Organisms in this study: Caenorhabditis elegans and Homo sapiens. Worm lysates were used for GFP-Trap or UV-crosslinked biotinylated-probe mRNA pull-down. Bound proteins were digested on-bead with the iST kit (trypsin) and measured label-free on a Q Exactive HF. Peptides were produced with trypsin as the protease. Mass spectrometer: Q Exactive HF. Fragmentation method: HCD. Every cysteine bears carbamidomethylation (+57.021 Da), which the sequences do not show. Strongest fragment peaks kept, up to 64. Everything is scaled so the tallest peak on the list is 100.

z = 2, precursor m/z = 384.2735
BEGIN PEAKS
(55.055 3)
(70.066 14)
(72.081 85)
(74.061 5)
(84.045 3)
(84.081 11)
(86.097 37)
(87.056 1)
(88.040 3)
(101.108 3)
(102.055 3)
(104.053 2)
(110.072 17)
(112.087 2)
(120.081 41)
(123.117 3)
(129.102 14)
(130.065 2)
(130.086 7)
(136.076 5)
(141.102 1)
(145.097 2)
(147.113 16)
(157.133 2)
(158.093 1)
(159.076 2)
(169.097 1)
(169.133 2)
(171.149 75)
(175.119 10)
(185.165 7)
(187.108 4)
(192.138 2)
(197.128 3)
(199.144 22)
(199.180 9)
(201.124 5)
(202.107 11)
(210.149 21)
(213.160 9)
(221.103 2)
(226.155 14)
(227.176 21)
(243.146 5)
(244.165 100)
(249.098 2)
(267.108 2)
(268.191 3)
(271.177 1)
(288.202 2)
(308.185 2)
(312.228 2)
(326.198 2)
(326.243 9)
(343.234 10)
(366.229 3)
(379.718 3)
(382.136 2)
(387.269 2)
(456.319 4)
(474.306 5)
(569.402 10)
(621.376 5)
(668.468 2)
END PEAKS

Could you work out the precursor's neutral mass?
The value is 766.532 Da, the product of (m/z − 1.00728) and 2.

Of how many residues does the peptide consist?
7 amino acid residues.

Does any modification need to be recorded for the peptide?
No modifications to list.

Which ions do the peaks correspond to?
y1 = 147.113, y2 = 244.165, y3 = 343.234, y4 = 456.319, y5 = 569.402, y6 = 668.468, b2 = 199.144, b3 = 312.228, y1-H2O = 129.102, y1-NH3 = 130.086, y2-H2O = 226.155, a2 = 171.149, internal VP-CO = 169.133, internal VL-CO = 185.165, internal VP = 197.128, internal LL-CO = 199.180, internal VL = 213.160, internal LL = 227.176, internal VLL = 326.243, immonium P = 70.066, immonium V = 72.081, immonium K-NH3 = 84.081, immonium L/I = 86.097, immonium K = 101.108

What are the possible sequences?
1. VVLLVPK	near certain

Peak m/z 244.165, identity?
The ion y2 accounts for m/z 244.165: the last 2 residues (PK), charge 1+.

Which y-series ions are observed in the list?
y1, y2, y3, y4, y5 and y6.

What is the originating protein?
Helicase ATP-binding domain-containing protein (drh-3, Q93413, Caenorhabditis elegans), residues 422 to 428.